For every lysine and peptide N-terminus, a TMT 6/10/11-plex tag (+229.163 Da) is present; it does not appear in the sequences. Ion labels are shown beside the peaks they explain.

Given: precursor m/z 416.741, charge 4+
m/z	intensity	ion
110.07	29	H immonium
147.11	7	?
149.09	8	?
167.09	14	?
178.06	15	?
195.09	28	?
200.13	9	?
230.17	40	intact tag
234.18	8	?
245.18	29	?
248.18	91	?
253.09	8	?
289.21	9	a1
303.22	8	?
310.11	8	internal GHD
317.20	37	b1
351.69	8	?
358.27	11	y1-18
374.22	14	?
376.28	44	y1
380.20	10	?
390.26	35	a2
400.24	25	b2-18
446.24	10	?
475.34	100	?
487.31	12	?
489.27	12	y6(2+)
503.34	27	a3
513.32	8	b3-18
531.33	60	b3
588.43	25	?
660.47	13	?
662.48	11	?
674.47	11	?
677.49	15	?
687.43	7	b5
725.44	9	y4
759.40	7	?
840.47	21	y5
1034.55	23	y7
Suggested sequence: STLVGHDTFTK
Reliability: 0.99
Next best: none
Chemical formula: C69[13C]8H124N16[15N]2O22
Theoretical neutral mass: 1662.9347 Da
Intensity explained: 47%
Protein match: Streptavidin (P22629)
Protein positions: 146-156
Organism: Streptomyces avidinii
Precursor neutral mass: 1662.935 Da
Order not fixed by the main ion series: T2-L3, T8-T10

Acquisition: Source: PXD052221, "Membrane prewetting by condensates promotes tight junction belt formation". Sample origin: Canis lupus familiaris. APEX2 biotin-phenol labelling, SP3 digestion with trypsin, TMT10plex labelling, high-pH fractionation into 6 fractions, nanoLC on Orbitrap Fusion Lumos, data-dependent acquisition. Recorded for this sample: strain: MDCK-II. Proteolysis was carried out with trypsin. Note that the instrument was Orbitrap Fusion Lumos.